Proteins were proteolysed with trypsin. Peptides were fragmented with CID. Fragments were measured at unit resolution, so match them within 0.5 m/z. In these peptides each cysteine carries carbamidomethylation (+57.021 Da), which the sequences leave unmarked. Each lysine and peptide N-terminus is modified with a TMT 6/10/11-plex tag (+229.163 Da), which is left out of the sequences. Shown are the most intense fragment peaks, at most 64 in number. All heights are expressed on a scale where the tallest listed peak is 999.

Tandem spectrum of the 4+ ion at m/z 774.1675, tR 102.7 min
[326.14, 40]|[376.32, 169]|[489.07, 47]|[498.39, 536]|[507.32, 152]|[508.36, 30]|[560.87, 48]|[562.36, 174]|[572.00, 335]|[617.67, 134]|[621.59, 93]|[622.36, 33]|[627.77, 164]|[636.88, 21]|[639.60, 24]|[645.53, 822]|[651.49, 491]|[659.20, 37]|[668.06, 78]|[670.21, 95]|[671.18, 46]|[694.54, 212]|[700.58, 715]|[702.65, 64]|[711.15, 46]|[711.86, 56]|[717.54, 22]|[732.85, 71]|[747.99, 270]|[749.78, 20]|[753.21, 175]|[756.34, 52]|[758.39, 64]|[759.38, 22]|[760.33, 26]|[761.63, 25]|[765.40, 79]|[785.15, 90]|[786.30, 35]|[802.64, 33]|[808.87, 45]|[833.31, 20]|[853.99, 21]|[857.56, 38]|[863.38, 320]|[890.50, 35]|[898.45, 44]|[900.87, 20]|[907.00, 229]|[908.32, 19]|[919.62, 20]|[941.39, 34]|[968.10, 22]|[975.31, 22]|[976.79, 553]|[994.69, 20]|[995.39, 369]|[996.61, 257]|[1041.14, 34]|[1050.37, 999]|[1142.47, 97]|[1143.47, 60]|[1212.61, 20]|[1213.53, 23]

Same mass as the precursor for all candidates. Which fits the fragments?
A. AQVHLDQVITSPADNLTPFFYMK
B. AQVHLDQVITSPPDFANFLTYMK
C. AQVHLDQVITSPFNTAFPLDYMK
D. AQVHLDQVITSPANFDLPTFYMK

C = AQVHLDQVITSPFNTAFPLDYMK. The b and y ion matches total 10 for A, 11 for B, 21 for C and 12 for D.

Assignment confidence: confident, 99%
Interpreted peaks: {"376.32": "y1", "507.32": "y2", "670.21": "y3", "785.15": "y4", "898.45": "y5", "995.39": "y6", "498.39": "y6++", "1142.47": "y7", "572.00": "y7++", "1213.53": "y8", "560.87": "b8++", "617.67": "b9++", "833.31": "b13++", "890.50": "b14++", "976.79": "b16++", "1050.37": "b17++", "508.36": "y2 isotope", "671.18": "y3 isotope", "786.30": "y4 isotope", "1143.47": "y7 isotope"}